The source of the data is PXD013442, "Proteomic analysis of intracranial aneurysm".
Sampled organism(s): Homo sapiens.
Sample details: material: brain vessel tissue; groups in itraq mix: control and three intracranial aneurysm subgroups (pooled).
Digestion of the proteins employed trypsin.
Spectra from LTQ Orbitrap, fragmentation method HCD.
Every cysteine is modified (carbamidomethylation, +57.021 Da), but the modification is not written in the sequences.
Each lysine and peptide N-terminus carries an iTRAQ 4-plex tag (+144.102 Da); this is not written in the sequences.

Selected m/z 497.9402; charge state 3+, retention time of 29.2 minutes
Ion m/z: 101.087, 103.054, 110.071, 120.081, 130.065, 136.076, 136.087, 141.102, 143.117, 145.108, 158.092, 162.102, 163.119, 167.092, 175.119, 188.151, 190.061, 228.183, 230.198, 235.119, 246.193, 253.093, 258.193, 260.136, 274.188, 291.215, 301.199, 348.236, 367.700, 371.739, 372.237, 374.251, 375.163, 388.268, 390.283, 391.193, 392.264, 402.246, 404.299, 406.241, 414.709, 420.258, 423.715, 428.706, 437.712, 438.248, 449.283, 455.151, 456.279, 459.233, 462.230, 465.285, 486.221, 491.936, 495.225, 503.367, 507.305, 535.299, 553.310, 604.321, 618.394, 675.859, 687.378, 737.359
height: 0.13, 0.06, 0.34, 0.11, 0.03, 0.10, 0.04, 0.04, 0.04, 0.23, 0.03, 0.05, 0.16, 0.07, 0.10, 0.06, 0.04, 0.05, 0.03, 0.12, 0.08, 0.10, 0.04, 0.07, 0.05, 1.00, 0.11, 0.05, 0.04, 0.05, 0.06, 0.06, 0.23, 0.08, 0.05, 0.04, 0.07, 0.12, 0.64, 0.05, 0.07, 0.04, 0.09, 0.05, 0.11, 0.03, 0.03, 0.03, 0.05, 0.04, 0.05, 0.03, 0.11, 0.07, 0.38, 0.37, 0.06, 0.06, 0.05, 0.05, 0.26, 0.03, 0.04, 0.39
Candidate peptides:
1) LNYSDHDVIK (near certain)
Modifications: only the fixed ones; Chemical formula: C61[13C]6H106N16[15N]2O20; Explained intensity: 62%; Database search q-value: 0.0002; From protein: AP-2 complex subunit mu (AP2M1, Q96CW1); Residues: 411-420; Protein's organism: Homo sapiens; Residues the ladder does not order: S4-D5
Labelled peaks: 110.071 [immonium H]; 136.076 [immonium Y]; 145.108 [tag ion]; 230.198 [a1]; 253.093 [int DH]; 258.193 [b1]; 274.188 [y1-NH3]; 291.215 [y1]; 372.237 [b2]; 404.299 [y2]; 428.706 [b6-H2O++]; 437.712 [b6++]; 455.151 [int SDHD]; 486.221 [b7-H2O++]; 491.936 [precursor-H2O+++]; 495.225 [b7++]; 503.367 [y3]; 507.305 [a3]; 535.299 [b3]; 604.321 [b4-H2O]; 618.394 [y4]; 737.359 [b5]